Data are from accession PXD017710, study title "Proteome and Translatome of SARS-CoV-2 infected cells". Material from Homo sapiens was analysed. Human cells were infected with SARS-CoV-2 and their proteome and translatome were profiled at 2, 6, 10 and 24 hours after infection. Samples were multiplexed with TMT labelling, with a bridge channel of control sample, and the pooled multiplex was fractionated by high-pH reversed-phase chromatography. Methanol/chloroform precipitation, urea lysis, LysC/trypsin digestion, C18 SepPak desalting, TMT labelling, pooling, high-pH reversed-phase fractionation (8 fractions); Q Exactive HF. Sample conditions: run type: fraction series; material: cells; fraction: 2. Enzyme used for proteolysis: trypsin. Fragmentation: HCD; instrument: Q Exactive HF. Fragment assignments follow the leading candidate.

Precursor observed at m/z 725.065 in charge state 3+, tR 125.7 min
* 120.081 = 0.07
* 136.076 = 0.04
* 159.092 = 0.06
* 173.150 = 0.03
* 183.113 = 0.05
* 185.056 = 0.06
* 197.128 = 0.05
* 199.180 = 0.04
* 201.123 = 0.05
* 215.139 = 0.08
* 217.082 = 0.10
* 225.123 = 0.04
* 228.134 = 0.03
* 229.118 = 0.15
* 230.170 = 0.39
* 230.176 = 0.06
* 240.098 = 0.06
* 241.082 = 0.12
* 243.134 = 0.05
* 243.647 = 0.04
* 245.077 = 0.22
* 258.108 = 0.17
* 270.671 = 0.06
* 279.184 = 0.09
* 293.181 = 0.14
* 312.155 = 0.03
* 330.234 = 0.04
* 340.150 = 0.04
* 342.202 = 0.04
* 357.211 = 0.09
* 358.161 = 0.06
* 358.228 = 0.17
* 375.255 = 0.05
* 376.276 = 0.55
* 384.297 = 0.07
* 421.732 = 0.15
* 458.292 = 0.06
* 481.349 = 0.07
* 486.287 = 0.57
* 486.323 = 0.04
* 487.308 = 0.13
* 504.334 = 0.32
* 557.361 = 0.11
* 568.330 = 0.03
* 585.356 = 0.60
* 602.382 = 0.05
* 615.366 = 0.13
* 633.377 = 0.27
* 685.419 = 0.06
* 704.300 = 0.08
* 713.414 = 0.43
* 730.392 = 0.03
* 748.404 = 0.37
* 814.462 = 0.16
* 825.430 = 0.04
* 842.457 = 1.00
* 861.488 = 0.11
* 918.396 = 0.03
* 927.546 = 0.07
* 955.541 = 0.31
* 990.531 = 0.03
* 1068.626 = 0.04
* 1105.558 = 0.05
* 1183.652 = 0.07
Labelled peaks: y1 376.276 | y2 504.334 | y3 633.377 | y4 748.404 | y5 861.488 | y6 990.531 | y7 1105.558 | b1 358.228 | b2 486.287 | b3 585.356 | b4 713.414 | b5 842.457 | b6 955.541 | b7 1068.626 | b8 1183.652 | y2-H2O 486.323 | y2-NH3 487.308 | y3-H2O 615.366 | y4-H2O 730.392 | b3-NH3 568.330 | b5-NH3 825.430 | a1 330.234 | a2 458.292 | a3 557.361 | a4 685.419 | a5 814.462 | a6 927.546 | internal LD-CO 201.123 | internal EL-CO 215.139 | internal DE-CO 217.082 | internal EL-H2O 225.123 | internal QV 228.134 | internal LD 229.118 | internal QE-H2O 240.098 | internal EL 243.134 | internal DE 245.077 | internal QE 258.108 | internal LDE-H2O 340.150 | internal LLD 342.202 | internal LDE 358.161 | whole tag 230.170
Call: (tmt)-QQVQELLDELDEQK(tmt), probability 0.99
Monoisotopic mass: 2172.1680 Da; Share of listed intensity explained: 83%; Backbone bonds with an ion: 13 of 13; Protein: Epidermal growth factor receptor substrate 15 (EPS15, P42566); Neutral mass: 2172.173 Da